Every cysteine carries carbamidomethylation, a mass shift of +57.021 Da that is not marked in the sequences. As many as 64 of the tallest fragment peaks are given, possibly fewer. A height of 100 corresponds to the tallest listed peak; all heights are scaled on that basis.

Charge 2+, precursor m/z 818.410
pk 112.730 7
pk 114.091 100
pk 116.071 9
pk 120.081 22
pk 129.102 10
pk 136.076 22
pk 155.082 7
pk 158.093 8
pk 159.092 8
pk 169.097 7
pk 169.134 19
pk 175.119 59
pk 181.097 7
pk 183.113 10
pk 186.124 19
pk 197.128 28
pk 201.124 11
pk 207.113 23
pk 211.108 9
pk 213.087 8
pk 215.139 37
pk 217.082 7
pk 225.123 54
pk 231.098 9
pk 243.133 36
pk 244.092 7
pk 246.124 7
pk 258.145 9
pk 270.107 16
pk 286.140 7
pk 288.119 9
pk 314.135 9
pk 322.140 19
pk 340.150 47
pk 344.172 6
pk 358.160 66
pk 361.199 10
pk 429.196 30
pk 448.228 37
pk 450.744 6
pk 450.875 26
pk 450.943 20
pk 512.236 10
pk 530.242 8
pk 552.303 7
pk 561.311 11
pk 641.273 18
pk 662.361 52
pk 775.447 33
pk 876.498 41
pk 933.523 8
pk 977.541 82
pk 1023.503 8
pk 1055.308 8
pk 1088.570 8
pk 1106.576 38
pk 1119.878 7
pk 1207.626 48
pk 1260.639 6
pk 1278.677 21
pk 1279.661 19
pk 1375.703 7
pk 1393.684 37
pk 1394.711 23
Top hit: (ac)-VTDATETTITISWR
Match confidence: 99%
Close rivals: n/a
Monoisotopic mass: 1634.8152 Da
Bond coverage: 12 of 13
Protein match: Fibronectin (FN1, P02751)
Fragment ions: 114.091 -> a1 | 158.093 -> y1-NH3 | 159.092 -> immonium W | 175.119 -> y1 | 183.113 -> internal IS-H2O | 201.124 -> internal IS | 213.087 -> internal TE-H2O | 215.139 -> a2 | 217.082 -> internal TD | 225.123 -> b2-H2O | 231.098 -> internal TE | 243.133 -> b2 | 270.107 -> internal TDA-H2O | 288.119 -> internal TDA | 340.150 -> b3-H2O | 344.172 -> y2-NH3 | 358.160 -> b3 | 361.199 -> y2 | 429.196 -> b4 | 448.228 -> y3 | 512.236 -> b5-H2O | 530.242 -> b5 | 561.311 -> y4 | 641.273 -> b6-H2O | 662.361 -> y5 | 775.447 -> y6 | 876.498 -> y7 | 977.541 -> y8 | 1088.570 -> y9-H2O | 1106.576 -> y9 | 1207.626 -> y10 | 1260.639 -> y11-H2O | 1278.677 -> y11 | 1375.703 -> y12-H2O | 1393.684 -> y12

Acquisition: Material from Homo sapiens was analysed. Recorded for this sample: health: Merkel cell carcinoma; material: extracellular vesicles (exosomes) from cell culture; strain: MCC13. The protease used was trypsin. Fragmentation used: HCD.